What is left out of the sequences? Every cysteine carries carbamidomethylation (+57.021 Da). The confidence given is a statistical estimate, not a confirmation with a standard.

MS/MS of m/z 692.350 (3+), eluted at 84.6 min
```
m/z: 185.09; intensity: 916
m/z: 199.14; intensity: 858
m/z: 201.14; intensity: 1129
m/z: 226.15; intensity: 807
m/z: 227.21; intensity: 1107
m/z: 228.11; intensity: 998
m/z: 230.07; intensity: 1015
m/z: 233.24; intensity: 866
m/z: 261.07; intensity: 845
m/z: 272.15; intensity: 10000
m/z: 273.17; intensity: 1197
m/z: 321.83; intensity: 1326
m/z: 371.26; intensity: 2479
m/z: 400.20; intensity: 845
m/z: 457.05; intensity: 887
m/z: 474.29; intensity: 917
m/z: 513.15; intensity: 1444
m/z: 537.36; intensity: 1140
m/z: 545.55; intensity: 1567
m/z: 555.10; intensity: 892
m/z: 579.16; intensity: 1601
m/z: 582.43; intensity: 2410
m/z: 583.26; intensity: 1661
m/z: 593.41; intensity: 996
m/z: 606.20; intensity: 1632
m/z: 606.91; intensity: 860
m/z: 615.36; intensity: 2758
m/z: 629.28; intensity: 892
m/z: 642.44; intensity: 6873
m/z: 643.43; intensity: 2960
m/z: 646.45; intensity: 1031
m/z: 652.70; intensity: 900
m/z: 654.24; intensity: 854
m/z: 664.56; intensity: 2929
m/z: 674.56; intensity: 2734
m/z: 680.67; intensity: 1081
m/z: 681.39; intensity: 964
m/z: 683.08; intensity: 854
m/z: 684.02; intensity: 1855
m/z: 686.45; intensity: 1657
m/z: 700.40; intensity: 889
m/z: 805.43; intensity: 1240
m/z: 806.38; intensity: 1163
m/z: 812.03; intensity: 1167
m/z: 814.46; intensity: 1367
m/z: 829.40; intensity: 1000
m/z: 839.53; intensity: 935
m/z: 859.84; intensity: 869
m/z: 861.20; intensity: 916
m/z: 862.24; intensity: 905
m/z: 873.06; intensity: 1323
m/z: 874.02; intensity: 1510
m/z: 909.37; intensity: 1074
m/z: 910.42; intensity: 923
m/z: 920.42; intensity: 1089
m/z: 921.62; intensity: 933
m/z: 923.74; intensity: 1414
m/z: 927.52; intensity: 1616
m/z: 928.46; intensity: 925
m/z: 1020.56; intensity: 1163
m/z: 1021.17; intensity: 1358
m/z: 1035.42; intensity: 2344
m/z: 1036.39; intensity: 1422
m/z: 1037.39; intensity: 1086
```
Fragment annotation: {"474.29": "y4+", "642.44": "y6+", "321.83": "y6++", "805.43": "y7+", "920.42": "y8+", "1035.42": "y9+", "400.20": "b4+", "814.46": "b8+", "927.52": "b9+", "681.39": "b7-H2O+", "272.15": "y2+ or b3+", "686.45": "prec-H2O+++", "643.43": "y6+ M+1", "928.46": "b9+ M+1", "1036.39": "y9+ M+1"}
Shortlist:
  AVTQISVDLIDDYPASDPR, almost certain
Modified residues: none; Intensity explained: 37%; Bonds covered: 8 of 18; Protein's organism: Mus musculus; Precursor neutral mass: 2074.028 Da; Residues whose order the peaks leave open: A1-Q4, I5-D8, P14-A15, S16-R19

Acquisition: Source species: Mus musculus. Recorded for this sample: material: oncogene-expressing (E1A, HRas G12V) mouse embryonic fibroblasts; genotype: control shRNA (Renilla); medium: DMEM with 10% FBS. Digestion protease: trypsin. Which instrument and fragmentation? Orbitrap Eclipse and HCD. Expect fragment mass errors of up to 0.5 m/z.